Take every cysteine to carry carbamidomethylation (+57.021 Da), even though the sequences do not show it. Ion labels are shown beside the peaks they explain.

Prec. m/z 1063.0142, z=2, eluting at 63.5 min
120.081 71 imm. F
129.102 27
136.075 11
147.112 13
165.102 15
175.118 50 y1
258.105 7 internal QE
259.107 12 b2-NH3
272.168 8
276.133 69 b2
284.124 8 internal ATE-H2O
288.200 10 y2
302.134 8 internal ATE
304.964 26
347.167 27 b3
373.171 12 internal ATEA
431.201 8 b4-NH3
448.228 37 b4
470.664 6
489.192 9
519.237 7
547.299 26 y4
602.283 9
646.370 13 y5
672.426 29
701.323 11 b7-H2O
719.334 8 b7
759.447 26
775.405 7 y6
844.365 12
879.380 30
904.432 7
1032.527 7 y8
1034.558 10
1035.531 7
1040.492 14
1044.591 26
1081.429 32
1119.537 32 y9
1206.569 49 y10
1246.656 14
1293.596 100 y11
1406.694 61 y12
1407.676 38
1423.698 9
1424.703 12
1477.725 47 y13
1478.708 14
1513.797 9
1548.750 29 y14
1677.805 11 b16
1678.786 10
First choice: FQATEAALSSSQEEVVCLR (confident, 99%)
Molecular formula: C89H145N25O33S
Theoretical neutral mass: 2124.0157 Da
Error: -0.9 ppm
Explained intensity: 63%
Bond coverage: 16 of 18
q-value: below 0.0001
Precursor neutral mass: 2124.014 Da
Residues whose order the peaks leave open: F1-Q2, Q12-E13

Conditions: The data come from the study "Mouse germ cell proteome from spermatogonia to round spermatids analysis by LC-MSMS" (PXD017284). Sampled organism(s): Mus musculus. Protein cleavage by trypsin. The spectra come from Q Exactive HF, and fragmentation was by HCD.